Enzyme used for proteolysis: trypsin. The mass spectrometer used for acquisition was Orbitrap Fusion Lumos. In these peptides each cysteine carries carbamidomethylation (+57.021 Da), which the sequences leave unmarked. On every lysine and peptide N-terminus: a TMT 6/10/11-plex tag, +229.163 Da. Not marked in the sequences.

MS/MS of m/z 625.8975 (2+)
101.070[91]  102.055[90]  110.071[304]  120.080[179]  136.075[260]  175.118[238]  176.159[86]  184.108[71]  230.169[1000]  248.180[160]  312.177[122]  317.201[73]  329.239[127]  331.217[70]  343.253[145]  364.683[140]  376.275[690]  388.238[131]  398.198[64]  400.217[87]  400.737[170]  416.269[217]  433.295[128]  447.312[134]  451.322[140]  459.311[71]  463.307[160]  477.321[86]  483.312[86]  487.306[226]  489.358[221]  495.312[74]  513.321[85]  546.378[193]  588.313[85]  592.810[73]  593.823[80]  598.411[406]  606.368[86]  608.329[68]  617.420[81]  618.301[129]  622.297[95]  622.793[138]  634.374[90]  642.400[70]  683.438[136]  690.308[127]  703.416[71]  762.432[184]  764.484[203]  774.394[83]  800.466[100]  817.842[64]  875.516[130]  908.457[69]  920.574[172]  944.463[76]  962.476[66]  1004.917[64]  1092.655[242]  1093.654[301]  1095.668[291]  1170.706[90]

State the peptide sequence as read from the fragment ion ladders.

Taking the precursor at m/z 625.8975 with its charge of 2+, we get a neutral mass of 1249.780 Da.

With water plus a proton (19.018) as the starting point, the y ladder from the C-terminus reads:
y1 376.275: +357.257 = K(+229.16)
y2 489.358: +113.083 = L/I
y3 617.420: +128.062 = Q
y4 764.484: +147.064 = F
y? 920.574: +156.090 = a gap consistent with R, or G + V
Gap between the last y ion and the whole peptide (MH+): 330.21 = T with the terminal +229.16

Starting from a proton (1.007), the b series reads from the N-terminus:
b1 331.217: +330.210 = T with the terminal +229.16
b2 388.238: +57.021 = G
b3 487.306: +99.068 = V
b4 634.374: +147.068 = F
b5 762.432: +128.058 = Q
b6 875.516: +113.084 = L/I
The gap from the last b ion to the whole peptide (MH+, less water) is 357.26, which corresponds to K(+229.16)

The peptide TGVFQLK is the match, with a theoretical mass of 1249.780 Da. Telling L from I takes more than these masses.

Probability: 99%
Fragment annotation: [(101.07, "imm Q"), (120.08, "imm F"), (230.17, "whole tag"), (331.22, "b1"), (376.28, "y1"), (388.24, "b2"), (459.31, "a3"), (487.31, "b3"), (489.36, "y2"), (617.42, "y3"), (634.37, "b4"), (762.43, "b5"), (764.48, "y4"), (875.52, "b6"), (920.57, "y6")]